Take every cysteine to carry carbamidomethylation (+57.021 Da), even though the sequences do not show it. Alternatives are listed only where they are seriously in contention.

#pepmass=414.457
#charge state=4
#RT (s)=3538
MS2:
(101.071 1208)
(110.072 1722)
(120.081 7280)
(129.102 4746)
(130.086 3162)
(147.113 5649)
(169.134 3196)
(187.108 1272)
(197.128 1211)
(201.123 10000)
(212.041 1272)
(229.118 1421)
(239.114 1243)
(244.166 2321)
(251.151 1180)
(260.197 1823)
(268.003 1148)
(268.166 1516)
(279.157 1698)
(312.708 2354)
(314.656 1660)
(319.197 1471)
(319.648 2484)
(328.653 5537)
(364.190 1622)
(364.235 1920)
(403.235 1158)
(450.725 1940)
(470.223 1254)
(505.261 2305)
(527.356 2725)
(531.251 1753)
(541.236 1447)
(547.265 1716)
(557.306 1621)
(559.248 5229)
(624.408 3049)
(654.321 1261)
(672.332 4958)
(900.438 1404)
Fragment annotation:
147.113	y_1 +K
319.197	y_3 +TA
557.306	y_5 +TH
279.157	y_5^2
672.332	y_6 +D
900.438	y_8 +DI
450.725	y_8^2
559.248	b_5
328.653	b_6^2 +P
129.102	y_1-18
130.086	y_1-17
201.123	y_2-17
654.321	y_6-18
541.236	b_5-18
319.648	b_6-18^2
531.251	a_5
169.134	internal-PV-28
197.128	internal-PV
229.118	internal-DI
239.114	internal-TH
110.072	Imm-H
Proposed sequence: GERQ[Deamidated]SPVDIDTHTAK (secure, 99%)
Molecular formula: C68H111N21O27
Theoretical neutral mass: 1653.7958 Da
Intensity explained: 62%
From protein: Carbonic anhydrase 2 (CA2, P00918)
Residues: 25-39
Residues whose order the peaks leave open: G1-S5, D8-I9, T11-H12, T13-A14

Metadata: Sample from Homo sapiens. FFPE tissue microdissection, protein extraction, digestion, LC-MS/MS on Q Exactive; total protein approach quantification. The sample: material: colorectal tissue, microdissected cells (FFPE); clinical group: normal mucosa. Proteolysis was carried out with trypsin. The data were collected using HCD fragmentation.